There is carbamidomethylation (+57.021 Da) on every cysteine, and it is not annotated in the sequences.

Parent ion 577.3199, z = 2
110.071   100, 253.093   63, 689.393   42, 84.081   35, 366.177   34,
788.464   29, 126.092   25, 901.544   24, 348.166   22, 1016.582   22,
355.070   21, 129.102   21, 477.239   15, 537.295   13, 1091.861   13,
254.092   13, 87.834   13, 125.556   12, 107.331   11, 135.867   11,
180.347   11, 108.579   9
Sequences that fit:
* HDIVLVGGSTR	likely
* HDLVLVGGSTR	unlikely
The I/L forms fit the peaks equally well.
Ions assigned (top candidate): 110.071 [imm(H)], 253.093 [b2], 348.166 [b3-18], 366.177 [b3], 477.239 [y5], 689.393 [y7], 788.464 [y8], 901.544 [y9], 1016.582 [y10]

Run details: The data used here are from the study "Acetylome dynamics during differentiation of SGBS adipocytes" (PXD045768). Source organism: Homo sapiens. Recorded for this sample: strain: SGBS; material: differentiating adipocytes (cells); treatment: adipogenic differentiation; extract: acetyl-lysine immunoaffinity enriched peptides. The proteins were cleaved with trypsin. Instrument = Q Exactive HF.